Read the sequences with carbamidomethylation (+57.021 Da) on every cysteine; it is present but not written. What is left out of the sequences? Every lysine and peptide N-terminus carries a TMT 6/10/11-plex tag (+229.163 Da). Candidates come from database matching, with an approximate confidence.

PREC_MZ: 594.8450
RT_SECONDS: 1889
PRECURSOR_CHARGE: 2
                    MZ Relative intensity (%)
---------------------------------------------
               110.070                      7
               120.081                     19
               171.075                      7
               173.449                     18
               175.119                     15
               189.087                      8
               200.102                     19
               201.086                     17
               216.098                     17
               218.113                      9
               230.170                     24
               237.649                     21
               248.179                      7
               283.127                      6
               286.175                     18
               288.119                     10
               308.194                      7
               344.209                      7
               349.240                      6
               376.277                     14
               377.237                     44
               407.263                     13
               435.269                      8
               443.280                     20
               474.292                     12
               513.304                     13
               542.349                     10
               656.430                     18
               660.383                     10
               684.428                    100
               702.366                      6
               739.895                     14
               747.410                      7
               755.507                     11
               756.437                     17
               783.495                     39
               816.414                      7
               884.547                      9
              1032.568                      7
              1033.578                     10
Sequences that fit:
* FPPLVTSQA, probability 0.99
Mods: only the fixed ones; Molecular formula: C53[13C]4H90N11[15N]O15; Theoretical neutral mass: 1187.6753 Da; Residues the ladder does not order: P3-L4, Q8-A9
Peaks accounted for:
120.081  Imm-F
171.075  internal TS-H2O
189.087  internal TS
200.102  y2-H2O
201.086  y2-NH3
216.098  internal SQ
218.113  y2
230.170  cleaved tag
288.119  y3-NH3
349.240  a1
377.237  b1
407.263  internal PPLV
474.292  b2
656.430  a4
684.428  b4
755.507  a5
783.495  b5
884.547  b6

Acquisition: Derived from Arabidopsis thaliana. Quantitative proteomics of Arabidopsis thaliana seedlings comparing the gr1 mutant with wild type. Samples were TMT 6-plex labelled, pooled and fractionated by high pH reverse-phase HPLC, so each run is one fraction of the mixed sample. Sample conditions: material: seedling. Protease for the digest: trypsin. How were the spectra acquired? On Q Exactive, using HCD.